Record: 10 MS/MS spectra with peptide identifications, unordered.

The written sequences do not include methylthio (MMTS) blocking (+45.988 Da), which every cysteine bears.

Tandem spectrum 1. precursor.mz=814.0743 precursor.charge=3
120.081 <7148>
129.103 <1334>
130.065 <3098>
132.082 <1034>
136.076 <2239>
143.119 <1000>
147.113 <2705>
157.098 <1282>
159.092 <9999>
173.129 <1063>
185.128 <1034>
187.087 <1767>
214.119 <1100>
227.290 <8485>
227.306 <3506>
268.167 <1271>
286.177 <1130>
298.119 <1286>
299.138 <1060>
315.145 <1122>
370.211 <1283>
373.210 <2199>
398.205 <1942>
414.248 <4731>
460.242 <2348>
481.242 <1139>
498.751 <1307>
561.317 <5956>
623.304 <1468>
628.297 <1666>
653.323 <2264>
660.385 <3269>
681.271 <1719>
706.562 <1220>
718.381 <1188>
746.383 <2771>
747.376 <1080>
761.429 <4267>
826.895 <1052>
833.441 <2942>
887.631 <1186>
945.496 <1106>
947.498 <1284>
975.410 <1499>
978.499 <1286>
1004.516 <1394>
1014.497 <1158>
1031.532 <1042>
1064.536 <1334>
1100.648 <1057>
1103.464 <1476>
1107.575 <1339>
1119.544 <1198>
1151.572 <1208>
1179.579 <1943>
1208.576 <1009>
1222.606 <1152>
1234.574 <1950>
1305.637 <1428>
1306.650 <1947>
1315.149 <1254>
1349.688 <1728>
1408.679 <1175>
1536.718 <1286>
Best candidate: IATVLMYLSDVDDGGETVFPAAR (near certain, 99%)
Mass error: +0.8 ppm | Backbone bonds with an ion: 11 of 22 | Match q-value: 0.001 | Protein match: Prolyl 4-hydroxylase 5 (P4H5, Q24JN5) | Measured neutral mass: 2439.201 Da | Stretches of unproven order: I1-A2, V4-D10, G15-E16, P20-R23
Ion assignments: 414.248 (y4), 561.317 (y5), 660.385 (y6), 761.429 (y7), 947.498 (y9), 1004.516 (y10), 1119.544 (y11), 1234.574 (y12), 185.128 (b2), 286.177 (b3), 1107.575 (b10), 268.167 (b3-H2O), 120.081 (imm. F), 136.076 (imm. Y)

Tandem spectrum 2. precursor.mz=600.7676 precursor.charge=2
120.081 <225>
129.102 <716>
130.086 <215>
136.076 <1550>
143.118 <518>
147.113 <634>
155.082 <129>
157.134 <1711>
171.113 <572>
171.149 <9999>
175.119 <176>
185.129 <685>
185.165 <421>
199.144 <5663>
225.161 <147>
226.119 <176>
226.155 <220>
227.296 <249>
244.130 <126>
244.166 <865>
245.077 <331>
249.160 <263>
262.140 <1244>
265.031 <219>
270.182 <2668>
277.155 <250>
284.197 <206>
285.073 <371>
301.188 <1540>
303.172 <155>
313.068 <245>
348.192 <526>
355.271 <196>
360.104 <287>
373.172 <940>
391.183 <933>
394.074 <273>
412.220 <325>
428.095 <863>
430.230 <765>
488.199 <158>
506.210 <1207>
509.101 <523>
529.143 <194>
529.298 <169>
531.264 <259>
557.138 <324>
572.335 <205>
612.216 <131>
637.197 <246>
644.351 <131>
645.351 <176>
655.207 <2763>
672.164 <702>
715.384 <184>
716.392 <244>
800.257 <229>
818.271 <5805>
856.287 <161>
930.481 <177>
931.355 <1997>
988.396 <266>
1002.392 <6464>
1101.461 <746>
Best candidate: VVAIYCDEDK (near certain, 99%)
Mass error: +0.3 ppm | Backbone bonds with an ion: 9 of 9 | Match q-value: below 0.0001 | Measured neutral mass: 1199.521 Da | Stretches of unproven order: none
Ion assignments: 147.113 (y1), 262.140 (y2), 391.183 (y3), 506.210 (y4), 655.207 (y5), 818.271 (y6), 931.355 (y7), 1002.392 (y8), 1101.461 (y9), 199.144 (b2), 270.182 (b3), 129.102 (y1-H2O), 130.086 (y1-NH3), 244.130 (y2-H2O), 373.172 (y3-H2O), 488.199 (y4-H2O), 637.197 (y5-H2O), 800.257 (y6-H2O), 171.149 (a2), 143.118 (int(VA-CO)), 157.134 (int(AI-CO)), 171.113 (int(VA)), 185.129 (int(AI)), 245.077 (int(DE)), 249.160 (int(IY-CO)), 265.031 (int(CD)), 277.155 (int(IY)), 284.197 (int(VAI)), 285.073 (int(YC-CO)), 313.068 (int(YC)), 348.192 (int(AIY)), 360.104 (int(DED)), 394.074 (int(CDE)), 428.095 (int(YCD)), 509.101 (int(CDED)), 557.138 (int(YCDE)), 136.076 (imm. Y)

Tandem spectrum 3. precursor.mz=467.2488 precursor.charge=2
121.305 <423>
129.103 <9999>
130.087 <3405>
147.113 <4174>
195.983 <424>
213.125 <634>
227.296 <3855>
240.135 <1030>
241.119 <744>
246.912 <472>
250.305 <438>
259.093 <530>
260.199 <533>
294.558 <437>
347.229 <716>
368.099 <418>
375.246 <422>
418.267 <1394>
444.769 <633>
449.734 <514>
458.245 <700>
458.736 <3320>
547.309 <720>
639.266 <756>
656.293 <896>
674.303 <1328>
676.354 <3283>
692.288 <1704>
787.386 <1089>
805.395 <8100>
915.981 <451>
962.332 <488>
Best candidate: KEEEASLK (near certain, 99%)
Mass error: +1.7 ppm | Backbone bonds with an ion: 7 of 7 | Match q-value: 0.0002 | Measured neutral mass: 932.483 Da | Stretches of unproven order: none
Ion assignments: 147.113 (y1), 260.199 (y2), 347.229 (y3), 418.267 (y4), 547.309 (y5), 676.354 (y6), 805.395 (y7), 674.303 (b6), 787.386 (b7), 129.103 (y1-H2O), 130.087 (y1-NH3), 240.135 (b2-H2O), 241.119 (b2-NH3), 656.293 (b6-H2O), 458.245 (p-H2O 2+), 458.736 (p-NH3 2+), 259.093 (int(EE))

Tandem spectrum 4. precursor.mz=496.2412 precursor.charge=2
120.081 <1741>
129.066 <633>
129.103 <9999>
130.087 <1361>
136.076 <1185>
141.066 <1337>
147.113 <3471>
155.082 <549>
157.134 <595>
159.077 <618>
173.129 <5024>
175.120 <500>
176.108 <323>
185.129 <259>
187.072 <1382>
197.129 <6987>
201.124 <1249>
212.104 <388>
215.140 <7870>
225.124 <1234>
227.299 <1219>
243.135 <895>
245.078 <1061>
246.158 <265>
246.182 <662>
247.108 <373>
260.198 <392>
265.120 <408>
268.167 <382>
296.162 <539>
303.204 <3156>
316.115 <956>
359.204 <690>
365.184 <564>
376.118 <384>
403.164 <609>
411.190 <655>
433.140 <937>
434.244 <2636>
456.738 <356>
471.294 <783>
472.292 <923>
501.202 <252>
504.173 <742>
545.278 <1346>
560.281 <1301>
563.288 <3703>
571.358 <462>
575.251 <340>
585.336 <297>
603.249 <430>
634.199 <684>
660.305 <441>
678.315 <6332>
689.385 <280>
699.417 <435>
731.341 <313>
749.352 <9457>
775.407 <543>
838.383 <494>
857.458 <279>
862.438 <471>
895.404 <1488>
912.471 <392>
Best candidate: ELADEMGVK (near certain, 99%)
Mass error: -1.4 ppm | Backbone bonds with an ion: 8 of 8 | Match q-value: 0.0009 | Measured neutral mass: 990.468 Da | Stretches of unproven order: none
Ion assignments: 147.113 (y1), 246.182 (y2), 303.204 (y3), 434.244 (y4), 563.288 (y5), 678.315 (y6), 749.352 (y7), 862.438 (y8), 243.135 (b2), 129.103 (y1-H2O), 130.087 (y1-NH3), 545.278 (y5-H2O), 660.305 (y6-H2O), 731.341 (y7-H2O), 225.124 (b2-H2O), 296.162 (b3-H2O), 411.190 (b4-H2O), 215.140 (a2), 157.134 (int(LA-CO)), 159.077 (int(AD-CO)), 185.129 (int(LA)), 187.072 (int(AD)), 245.078 (int(DE)), 316.115 (int(ADE)), 376.118 (int(DEM)), 433.140 (int(DEMG))

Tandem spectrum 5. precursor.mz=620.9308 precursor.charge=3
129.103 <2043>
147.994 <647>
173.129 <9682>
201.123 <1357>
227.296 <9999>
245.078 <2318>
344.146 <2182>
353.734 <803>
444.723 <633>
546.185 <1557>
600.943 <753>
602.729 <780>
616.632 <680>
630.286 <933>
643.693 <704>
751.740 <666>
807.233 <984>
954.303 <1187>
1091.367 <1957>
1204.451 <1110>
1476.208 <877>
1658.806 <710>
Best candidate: TVDEVILHFGSMCCSK (very likely, 90%)
Mass error: -2.3 ppm | Backbone bonds with an ion: 5 of 15 | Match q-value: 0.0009 | Protein match: (thale cress) hypothetical protein (AXX17_At1g03340, A0A178WEF3) | Measured neutral mass: 1859.771 Da | Stretches of unproven order: T1-V2, D3-I6, G10-K16
Ion assignments: 807.233 (y7), 954.303 (y8), 1091.367 (y9), 546.185 (y9 2+), 1204.451 (y10), 602.729 (y10 2+), 201.123 (b2), 129.103 (y1-H2O), 173.129 (a2), 245.078 (int(DE)), 344.146 (int(VDE))

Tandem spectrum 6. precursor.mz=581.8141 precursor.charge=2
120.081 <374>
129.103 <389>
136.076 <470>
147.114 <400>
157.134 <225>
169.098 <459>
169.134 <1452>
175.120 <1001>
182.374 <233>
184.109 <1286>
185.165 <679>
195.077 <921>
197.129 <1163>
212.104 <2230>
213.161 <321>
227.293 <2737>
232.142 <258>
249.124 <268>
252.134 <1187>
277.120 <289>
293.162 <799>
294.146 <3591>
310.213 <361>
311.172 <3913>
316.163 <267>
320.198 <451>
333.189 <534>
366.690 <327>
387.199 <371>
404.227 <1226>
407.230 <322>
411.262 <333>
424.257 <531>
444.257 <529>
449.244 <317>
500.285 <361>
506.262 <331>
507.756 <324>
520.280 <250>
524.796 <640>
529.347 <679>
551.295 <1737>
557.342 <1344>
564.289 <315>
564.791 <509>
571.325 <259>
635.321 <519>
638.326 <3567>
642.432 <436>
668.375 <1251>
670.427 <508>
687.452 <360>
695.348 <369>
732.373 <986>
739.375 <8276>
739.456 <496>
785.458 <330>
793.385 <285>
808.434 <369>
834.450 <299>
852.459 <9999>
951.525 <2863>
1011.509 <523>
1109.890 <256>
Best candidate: NPVLTSFATGR (near certain, 99%)
Mass error: -0.5 ppm | Backbone bonds with an ion: 10 of 10 | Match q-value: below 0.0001 | Measured neutral mass: 1161.614 Da | Stretches of unproven order: none
Ion assignments: 175.120 (y1), 232.142 (y2), 333.189 (y3), 404.227 (y4), 551.295 (y5), 638.326 (y6), 739.375 (y7), 852.459 (y8), 951.525 (y9), 524.796 (y10 2+), 212.104 (b2), 311.172 (b3), 424.257 (b4), 316.163 (y3-NH3), 387.199 (y4-NH3), 834.450 (y8-H2O), 195.077 (b2-NH3), 293.162 (b3-H2O), 294.146 (b3-NH3), 407.230 (b4-NH3), 184.109 (a2), 169.134 (int(PV-CO)), 185.165 (int(VL-CO)), 197.129 (int(PV)), 213.161 (int(VL)), 310.213 (int(PVL)), 411.262 (int(PVLT)), 449.244 (int(LTSF)), 120.081 (imm. F)

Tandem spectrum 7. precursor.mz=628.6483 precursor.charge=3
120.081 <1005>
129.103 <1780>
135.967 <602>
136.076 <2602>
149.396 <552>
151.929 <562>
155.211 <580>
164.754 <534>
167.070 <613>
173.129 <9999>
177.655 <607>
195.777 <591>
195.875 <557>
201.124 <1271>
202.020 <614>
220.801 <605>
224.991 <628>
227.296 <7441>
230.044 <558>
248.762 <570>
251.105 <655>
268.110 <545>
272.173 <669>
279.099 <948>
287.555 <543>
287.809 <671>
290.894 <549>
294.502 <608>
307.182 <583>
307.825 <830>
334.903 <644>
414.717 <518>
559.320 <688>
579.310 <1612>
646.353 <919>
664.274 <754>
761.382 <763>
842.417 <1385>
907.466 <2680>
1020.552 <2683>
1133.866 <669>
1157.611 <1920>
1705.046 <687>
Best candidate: SLYDTFHLNFSSSIPR (very likely, 90%)
Mass error: +0.9 ppm | Backbone bonds with an ion: 7 of 15 | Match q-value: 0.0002 | Measured neutral mass: 1882.923 Da | Stretches of unproven order: S1-L2, Y3-F6, N9-F10, S12-I14, P15-R16
Ion assignments: 272.173 (y2), 559.320 (y5), 646.353 (y6), 907.466 (y8), 1020.552 (y9), 1157.611 (y10), 579.310 (y10 2+), 842.417 (y14 2+), 201.124 (b2), 173.129 (a2), 251.105 (int(YD-CO)), 279.099 (int(YD)), 120.081 (imm. F), 136.076 (imm. Y)

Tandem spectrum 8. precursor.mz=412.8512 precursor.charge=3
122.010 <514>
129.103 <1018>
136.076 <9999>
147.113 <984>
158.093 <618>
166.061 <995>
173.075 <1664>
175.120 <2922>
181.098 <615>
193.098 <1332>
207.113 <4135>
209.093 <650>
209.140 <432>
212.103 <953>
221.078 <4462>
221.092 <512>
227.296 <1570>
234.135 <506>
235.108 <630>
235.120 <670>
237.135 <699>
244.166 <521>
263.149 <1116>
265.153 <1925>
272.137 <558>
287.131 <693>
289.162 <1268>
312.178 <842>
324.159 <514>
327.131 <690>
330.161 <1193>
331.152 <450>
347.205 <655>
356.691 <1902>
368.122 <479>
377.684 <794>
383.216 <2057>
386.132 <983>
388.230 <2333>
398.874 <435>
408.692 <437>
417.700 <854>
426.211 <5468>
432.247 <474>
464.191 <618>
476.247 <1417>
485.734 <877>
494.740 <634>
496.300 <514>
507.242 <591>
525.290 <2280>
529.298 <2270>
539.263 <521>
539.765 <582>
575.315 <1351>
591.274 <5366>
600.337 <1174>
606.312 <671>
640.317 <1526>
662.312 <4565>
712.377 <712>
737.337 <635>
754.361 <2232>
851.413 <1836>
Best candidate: CVHPNDHVNR (near certain, 99%)
Mass error: +2.4 ppm | Backbone bonds with an ion: 8 of 9 | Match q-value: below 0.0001 | Measured neutral mass: 1235.532 Da | Stretches of unproven order: C1-V2
Ion assignments: 175.120 (y1), 289.162 (y2), 388.230 (y3), 525.290 (y4), 263.149 (y4 2+), 640.317 (y5), 754.361 (y6), 377.684 (y6 2+), 851.413 (y7), 426.211 (y7 2+), 494.740 (y8 2+), 330.161 (y8 3+), 386.132 (b3), 158.093 (y1-NH3), 272.137 (y2-NH3), 737.337 (y6-NH3), 417.700 (y7-NH3 2+), 485.734 (y8-H2O 2+), 368.122 (b3-H2O), 122.010 (a1), 221.078 (a2), 327.131 (int(PND)), 464.191 (int(HPND))

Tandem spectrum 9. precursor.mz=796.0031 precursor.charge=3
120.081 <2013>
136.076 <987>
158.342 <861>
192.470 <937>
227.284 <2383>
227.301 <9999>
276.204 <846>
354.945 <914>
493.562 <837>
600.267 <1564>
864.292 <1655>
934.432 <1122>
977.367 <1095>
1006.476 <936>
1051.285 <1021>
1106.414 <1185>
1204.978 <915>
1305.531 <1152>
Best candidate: YGVNKGDEAFQAEICDIYCR (very likely, 90%)
Mass error: -1.0 ppm | Backbone bonds with an ion: 6 of 19 | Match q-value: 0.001 | Measured neutral mass: 2384.987 Da | Stretches of unproven order: Y1-A9, Q11-A12, C15-D16, I17-R20
Ion assignments: 600.267 (y4), 864.292 (y6), 977.367 (y7), 1106.414 (y8), 1305.531 (y10), 934.432 (b9), 120.081 (imm. F), 136.076 (imm. Y)

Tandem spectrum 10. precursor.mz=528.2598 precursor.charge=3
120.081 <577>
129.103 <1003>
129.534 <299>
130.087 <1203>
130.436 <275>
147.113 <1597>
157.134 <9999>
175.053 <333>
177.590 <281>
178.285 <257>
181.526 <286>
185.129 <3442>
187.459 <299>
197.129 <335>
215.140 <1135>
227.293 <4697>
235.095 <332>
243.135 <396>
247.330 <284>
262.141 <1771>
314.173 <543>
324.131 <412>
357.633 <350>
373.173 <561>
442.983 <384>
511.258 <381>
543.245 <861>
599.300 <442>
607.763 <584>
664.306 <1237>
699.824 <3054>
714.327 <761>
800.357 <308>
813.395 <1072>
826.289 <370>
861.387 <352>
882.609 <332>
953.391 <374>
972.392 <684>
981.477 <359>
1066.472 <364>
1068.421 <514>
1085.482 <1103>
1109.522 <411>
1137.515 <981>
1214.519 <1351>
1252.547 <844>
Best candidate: AIALELCREFEDK (near certain, 99%)
Mass error: +2.8 ppm | Backbone bonds with an ion: 7 of 12 | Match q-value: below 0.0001 | Measured neutral mass: 1581.758 Da | Stretches of unproven order: A1-I2, C7-E11
Ion assignments: 147.113 (y1), 262.141 (y2), 972.392 (y7), 1085.482 (y8), 543.245 (y8 2+), 1214.519 (y9), 607.763 (y9 2+), 664.306 (y10 2+), 699.824 (y11 2+), 185.129 (b2), 129.103 (y1-H2O), 130.087 (y1-NH3), 373.173 (y3-H2O), 157.134 (a2), 215.140 (int(LE-CO)), 243.135 (int(LE)), 314.173 (int(ALE)), 120.081 (imm. F)

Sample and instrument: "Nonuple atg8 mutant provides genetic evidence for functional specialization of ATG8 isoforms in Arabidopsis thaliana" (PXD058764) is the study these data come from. The sample originates from Arabidopsis thaliana. Conditions of this sample: strain: Col-0; material: seedlings, 7-day-old; extract: streptavidin pull-down of biotinylated proteins, on-bead trypsin digest. Protein digestion was performed with trypsin. Setup: Orbitrap Exploris 480, HCD.